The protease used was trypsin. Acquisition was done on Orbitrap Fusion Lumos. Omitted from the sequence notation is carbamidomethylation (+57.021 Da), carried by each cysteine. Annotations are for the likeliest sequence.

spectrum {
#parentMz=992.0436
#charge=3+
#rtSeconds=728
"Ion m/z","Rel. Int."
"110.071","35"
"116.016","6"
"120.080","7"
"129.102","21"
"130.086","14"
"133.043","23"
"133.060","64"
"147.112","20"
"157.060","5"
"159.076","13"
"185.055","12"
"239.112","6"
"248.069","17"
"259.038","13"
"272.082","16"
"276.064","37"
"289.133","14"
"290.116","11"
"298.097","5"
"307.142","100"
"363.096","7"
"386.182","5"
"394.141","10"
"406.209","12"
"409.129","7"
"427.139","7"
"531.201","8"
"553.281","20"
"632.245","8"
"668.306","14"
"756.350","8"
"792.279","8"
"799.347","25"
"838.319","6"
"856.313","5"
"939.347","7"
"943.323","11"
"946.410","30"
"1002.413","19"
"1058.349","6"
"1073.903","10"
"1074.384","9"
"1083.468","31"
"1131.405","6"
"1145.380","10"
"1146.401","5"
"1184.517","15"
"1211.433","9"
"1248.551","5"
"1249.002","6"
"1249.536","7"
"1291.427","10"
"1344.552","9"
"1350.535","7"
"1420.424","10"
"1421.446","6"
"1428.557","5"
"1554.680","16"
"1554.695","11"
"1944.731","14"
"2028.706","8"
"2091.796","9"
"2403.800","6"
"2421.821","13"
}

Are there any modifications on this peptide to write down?
Modifications to report: none.

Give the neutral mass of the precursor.
From (m/z − 1.00728) × 3 we get 2973.109 Da.

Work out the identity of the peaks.
- y(1), 147.112
- y(2), 307.142
- y(3), 406.209
- y(4), 553.281
- y(5), 668.306
- y(6), 799.347
- y(7), 946.410
- y(8), 1083.468
- y(9), 1184.517
- y(10), 1344.552
- y(12), 1554.695
- y(20)^2, 1249.002
- b(2), 276.064
- b(3), 363.096
- b(12), 1420.424
- b(17), 2028.706
- b(20), 2421.821
- b(20)^2, 1211.433
- y(1)-18, 129.102
- y(1)-17, 130.086
- y(2)-18, 289.133
- y(2)-17, 290.116
- b(20)-18, 2403.800
- a(2), 248.069
- internal-TH, 239.112
- internal-HC, 298.097
- internal-THF, 386.182
- internal-FMD, 394.141
- internal-HCE-18, 409.129
- internal-HCE, 427.139
- internal-HFMD, 531.201
- internal-PLCTHF, 756.350
- immonium H, 110.071
- immonium F, 120.080
- immonium C(cam), 133.043

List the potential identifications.
* DCSDGSDEQHCEPLCTHFMDFVCK | secure, 99%

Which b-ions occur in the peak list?
b2, b3, b12, b17 and b20.

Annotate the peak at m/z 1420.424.
The peak at m/z 1420.424 is b(12): the first 12 residues (DCSDGSDEQHCE), charge 1+.

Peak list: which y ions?
y1, y2, y3, y4, y5, y6, y7, y8, y9, y10, y12 and y20.

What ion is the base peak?
m/z 307.142 = y(2); the last 2 residues (CK), charge 1+.